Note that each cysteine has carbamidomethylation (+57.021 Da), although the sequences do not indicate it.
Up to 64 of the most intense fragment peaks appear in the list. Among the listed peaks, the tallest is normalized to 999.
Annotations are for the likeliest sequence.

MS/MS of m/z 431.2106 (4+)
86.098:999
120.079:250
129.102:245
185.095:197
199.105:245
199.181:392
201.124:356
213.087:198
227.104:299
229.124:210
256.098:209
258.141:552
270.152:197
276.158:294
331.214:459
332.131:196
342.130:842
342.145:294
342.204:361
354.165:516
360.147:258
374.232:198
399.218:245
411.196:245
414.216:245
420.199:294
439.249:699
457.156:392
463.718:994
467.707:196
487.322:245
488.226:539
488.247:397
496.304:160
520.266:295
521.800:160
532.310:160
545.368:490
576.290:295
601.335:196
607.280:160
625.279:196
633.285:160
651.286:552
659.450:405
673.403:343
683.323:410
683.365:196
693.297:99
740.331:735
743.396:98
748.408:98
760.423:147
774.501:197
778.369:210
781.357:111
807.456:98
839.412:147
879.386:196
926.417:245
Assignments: 276.16 y2 +EK, 488.23 y4 +PD, 740.33 y6 +DH, 420.20 y7^2+ +V, 926.42 y8 +S, 463.72 y8^2+, 520.27 y9^2+ +I, 342.20 b3 +LLD, 439.25 b4 +P, 683.32 b6 +ED, 129.10 y1-18, 258.14 y2-18, 607.28 y5-18, 411.20 y7-18^2+, 633.29 y11-18^2+, 199.18 a2, 342.13 internal DPE, 457.16 internal DPED, 86.10 imm L/I
Assignment: LLDPEDISVDHPDEK (prob. 99%)
Modifications: none; Monoisotopic mass: 1720.8156 Da; Precursor mass error: -1.3 ppm; Intensity explained: 47%; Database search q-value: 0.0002; Precursor neutral mass: 1720.813 Da; Order not shown by the fragments: L1-D3, E5-D6, D10-H11, P12-D13, E14-K15

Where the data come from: Derived from Homo sapiens. Experimental condition: strain: induced pluripotent stem cell line 606A1, passage 46; material: cell lysate. The proteins were cleaved with trypsin. Analysis was carried out on TripleTOF 5600.